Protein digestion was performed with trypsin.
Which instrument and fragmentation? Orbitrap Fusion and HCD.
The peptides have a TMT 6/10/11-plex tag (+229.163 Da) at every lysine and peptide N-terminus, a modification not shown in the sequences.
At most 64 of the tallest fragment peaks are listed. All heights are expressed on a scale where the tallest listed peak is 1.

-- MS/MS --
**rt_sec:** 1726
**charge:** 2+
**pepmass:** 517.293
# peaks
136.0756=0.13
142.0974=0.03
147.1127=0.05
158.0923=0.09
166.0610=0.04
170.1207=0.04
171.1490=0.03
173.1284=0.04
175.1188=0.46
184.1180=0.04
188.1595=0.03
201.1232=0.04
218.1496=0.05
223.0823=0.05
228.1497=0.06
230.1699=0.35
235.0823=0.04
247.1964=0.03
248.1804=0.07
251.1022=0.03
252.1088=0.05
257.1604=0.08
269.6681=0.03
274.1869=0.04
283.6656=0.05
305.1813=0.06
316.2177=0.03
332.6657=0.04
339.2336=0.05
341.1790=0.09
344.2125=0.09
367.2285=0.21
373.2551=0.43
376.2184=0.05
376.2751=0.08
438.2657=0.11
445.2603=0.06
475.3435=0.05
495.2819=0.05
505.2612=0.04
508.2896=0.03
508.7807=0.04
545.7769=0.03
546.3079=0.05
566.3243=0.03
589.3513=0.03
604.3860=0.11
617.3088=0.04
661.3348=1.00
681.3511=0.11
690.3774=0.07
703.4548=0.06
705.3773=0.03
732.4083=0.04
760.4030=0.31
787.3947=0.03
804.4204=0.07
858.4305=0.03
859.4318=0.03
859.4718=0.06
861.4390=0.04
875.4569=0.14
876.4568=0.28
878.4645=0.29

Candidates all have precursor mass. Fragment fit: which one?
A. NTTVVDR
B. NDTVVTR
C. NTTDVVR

C fits best.

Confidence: very strong
Fragment ions: y1-NH3 at 158.0923, y1 at 175.1188, intact tag at 230.1699, y2-NH3 at 257.1604, y2 at 274.1869, a1 at 316.2177, b1 at 344.2125, y3 at 373.2551, b2 at 445.2603, precursor-H2O²⁺ at 508.2896, precursor-NH3²⁺ at 508.7807, b3 at 546.3079, b4 at 661.3348, y6 at 690.3774, a5 at 732.4083, b5 at 760.4030, b6 at 859.4718